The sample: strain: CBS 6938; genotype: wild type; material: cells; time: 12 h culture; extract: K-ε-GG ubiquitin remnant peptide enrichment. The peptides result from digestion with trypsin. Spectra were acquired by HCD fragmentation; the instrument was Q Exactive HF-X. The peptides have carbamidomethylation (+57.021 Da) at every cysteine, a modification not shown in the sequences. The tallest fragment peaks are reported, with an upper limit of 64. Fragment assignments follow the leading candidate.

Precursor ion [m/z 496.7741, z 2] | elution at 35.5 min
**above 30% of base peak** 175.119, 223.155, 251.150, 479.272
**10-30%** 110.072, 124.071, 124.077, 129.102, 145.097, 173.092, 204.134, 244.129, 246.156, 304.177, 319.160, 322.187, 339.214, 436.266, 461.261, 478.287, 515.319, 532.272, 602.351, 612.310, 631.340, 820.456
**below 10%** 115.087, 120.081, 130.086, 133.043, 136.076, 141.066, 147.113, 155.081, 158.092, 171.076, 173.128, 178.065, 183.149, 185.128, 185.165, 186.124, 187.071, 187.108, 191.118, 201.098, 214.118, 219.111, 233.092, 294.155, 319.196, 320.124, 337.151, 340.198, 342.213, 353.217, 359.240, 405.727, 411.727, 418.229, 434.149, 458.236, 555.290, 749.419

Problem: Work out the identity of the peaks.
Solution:
ion	m/z
y1	147.113
y3	319.196
y5	515.319
y6	602.351
y7	749.419
y8	820.456
b2	173.092
b3	244.129
y1-H2O	129.102
y1-NH3	130.086
b2-H2O	155.081
a2	145.097
imm(F)	120.081

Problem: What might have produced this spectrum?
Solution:
- TAAFSPVTAK - 99%

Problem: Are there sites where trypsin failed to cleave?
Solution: Zero.

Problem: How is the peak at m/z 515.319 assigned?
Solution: m/z 515.319 corresponds to y5, i.e. the last 5 residues (PVTAK), charge 1+.

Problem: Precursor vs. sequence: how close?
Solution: m/z calculated: 496.7742. Resulting error: -0.2 ppm.

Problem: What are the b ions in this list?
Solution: b2 and b3.